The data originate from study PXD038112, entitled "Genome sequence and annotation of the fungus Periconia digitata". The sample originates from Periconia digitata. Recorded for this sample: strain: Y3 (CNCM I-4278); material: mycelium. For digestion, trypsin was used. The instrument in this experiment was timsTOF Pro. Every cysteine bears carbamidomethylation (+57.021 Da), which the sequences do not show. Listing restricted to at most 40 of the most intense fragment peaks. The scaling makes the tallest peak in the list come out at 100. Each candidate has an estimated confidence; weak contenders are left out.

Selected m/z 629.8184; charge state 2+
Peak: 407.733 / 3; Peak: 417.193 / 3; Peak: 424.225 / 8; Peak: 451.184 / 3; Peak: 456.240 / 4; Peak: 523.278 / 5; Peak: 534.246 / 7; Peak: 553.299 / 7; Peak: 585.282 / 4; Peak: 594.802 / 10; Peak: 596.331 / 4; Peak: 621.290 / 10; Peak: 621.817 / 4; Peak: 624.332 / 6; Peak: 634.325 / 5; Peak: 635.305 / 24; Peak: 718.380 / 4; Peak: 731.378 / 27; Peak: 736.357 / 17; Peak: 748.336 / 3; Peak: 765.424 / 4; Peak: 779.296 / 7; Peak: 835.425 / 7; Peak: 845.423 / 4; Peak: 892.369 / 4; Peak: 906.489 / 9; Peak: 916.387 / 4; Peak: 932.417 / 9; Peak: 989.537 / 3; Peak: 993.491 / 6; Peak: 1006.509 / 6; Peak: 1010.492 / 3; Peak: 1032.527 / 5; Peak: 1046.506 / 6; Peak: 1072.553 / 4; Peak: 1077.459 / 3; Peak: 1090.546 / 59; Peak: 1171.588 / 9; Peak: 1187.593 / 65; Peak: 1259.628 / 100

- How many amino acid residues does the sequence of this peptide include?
  It has 13 residues.

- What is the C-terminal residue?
  It is histidine (H).

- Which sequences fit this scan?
  1. APPSAVTPSPTPH, very strong, 99%

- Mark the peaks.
  456.24: int(PSAVT)
523.28: b(6)
596.33: a(7)
624.33: b(7)
635.31: y(6)
736.36: y(7)
835.43: y(8)
993.49: y(10)
1006.51: b(11)
1090.55: y(11)
1187.59: y(12)

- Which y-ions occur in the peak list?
  y6, y7, y8, y10, y11 and y12.